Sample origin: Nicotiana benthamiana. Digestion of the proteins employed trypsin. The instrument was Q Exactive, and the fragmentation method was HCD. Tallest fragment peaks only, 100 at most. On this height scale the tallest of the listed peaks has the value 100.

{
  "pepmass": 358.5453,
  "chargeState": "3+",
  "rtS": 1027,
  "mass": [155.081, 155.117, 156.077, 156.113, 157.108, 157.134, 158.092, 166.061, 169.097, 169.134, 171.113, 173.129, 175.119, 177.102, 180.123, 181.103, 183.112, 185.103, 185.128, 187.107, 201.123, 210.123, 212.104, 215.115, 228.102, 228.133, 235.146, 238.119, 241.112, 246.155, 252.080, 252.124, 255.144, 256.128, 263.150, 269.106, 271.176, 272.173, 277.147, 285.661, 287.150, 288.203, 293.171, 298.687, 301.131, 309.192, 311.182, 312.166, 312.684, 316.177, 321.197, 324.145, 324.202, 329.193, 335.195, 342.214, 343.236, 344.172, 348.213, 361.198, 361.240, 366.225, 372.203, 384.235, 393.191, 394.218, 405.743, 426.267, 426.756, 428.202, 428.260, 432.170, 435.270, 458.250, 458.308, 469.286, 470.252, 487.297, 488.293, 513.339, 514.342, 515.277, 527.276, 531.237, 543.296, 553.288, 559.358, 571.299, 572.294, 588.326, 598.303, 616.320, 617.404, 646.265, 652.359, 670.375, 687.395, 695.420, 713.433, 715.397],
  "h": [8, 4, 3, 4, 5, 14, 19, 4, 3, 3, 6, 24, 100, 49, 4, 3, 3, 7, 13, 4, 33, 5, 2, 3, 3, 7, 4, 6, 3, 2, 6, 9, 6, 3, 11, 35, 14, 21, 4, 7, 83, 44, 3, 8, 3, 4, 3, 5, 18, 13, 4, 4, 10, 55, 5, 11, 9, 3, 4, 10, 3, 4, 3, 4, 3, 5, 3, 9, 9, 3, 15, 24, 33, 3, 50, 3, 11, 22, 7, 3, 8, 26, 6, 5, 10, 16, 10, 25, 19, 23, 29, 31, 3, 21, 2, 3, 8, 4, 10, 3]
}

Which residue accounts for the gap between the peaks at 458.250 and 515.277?
Observed difference: 57.027. Matching residue: glycine (G). Residue mass: 57.021.

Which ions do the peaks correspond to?
157.108,y1-H2O
158.092,y1-NH3
175.119,y1
177.102,a1
180.123,y3++
181.103,b2++
238.119,internal PGT-H2O
256.128,internal PGT
271.176,y2-NH3
288.203,y2
311.182,internal RPG
342.214,y3-NH3
344.172,b2-NH3
348.213,y7-H2O++
361.198,b2
426.267,y8-H2O++
426.756,y8-NH3++
435.270,y8++
458.250,b3
458.308,y4
515.277,b4
559.358,y5
588.326,a5
598.303,b5-H2O
616.320,b5
695.420,y7-H2O
713.433,y7

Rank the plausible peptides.
[Carbamidomethyl]-FRPGTVALR (0.85); alternatively anything else (0.15)

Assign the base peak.
The peak at m/z 175.119 is assigned to y1, which represents the last residue (R), charge 1+.

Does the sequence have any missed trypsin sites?
It has none.

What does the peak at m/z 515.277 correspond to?
Peak m/z 515.277 -> b4: the first 4 residues (FRPG), charge 1+.